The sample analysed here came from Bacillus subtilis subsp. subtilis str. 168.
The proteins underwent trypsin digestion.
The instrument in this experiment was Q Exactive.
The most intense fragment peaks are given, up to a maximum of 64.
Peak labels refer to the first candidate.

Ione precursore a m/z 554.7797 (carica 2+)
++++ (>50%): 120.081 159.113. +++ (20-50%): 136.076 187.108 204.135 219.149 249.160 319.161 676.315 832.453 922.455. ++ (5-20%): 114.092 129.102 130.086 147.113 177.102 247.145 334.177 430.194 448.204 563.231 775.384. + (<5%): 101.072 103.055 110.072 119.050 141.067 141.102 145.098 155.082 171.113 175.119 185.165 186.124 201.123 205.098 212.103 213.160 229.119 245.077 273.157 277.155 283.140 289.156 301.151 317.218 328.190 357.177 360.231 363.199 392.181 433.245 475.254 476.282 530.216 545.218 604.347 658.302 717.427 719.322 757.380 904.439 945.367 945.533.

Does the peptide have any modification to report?
Yes. Modification entry: deamidation on N8.

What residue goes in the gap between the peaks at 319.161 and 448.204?
Between the peaks lies a gap of 129.043, matching glutamate (E), for which the residue mass is 129.043.

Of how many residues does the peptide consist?
10 residues in total.

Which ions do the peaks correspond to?
147.113 is y1, 204.135 is y2, 319.161 is y3, 448.204 is y4, 563.231 is y5, 676.315 is y6, 775.384 is y7, 922.455 is y8, 187.108 is b2, 334.177 is b3, 433.245 is b4, 129.102 is y1-H2O, 130.086 is y1-NH3, 186.124 is y2-H2O, 301.151 is y3-H2O, 430.194 is y4-H2O, 545.218 is y5-H2O, 658.302 is y6-H2O, 757.380 is y7-H2O, 904.439 is y8-H2O, 159.113 is a2, 185.165 is int(VL-CO), 201.123 is int(LD-CO), 213.160 is int(VL), 219.149 is int(VF-CO), 229.119 is int(LD), 245.077 is int(DE), 247.145 is int(VF), 328.190 is int(VLD), 360.231 is int(FVL), 475.254 is int(FVLD), 120.081 is imm(F)

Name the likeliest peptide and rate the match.
SVFVLDEN(+0.98)GK
P(correct): 99%